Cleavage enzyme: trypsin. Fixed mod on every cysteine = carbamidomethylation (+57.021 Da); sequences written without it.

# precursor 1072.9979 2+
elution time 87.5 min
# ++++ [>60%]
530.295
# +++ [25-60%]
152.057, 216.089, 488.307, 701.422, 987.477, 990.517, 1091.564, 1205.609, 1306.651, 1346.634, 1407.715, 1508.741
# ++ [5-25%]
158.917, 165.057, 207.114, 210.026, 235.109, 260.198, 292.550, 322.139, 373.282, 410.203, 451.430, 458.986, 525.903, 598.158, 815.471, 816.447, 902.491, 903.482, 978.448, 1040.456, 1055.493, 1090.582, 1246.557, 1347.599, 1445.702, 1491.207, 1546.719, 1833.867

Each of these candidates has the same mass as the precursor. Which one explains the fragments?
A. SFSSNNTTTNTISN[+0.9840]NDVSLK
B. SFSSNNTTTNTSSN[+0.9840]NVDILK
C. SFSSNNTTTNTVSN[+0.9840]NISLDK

B = SFSSNNTTTNTSSN[+0.9840]NVDILK.

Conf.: 0.95
Peak assignments:
- 207.114: a2
- 235.109: b2
- 260.198: y2
- 322.139: b3
- 373.282: y3
- 488.307: y4
- 701.422: y6
- 816.447: y7
- 903.482: y8
- 990.517: y9
- 1091.564: y10
- 1205.609: y11
- 1306.651: y12
- 1407.715: y13
- 1508.741: y14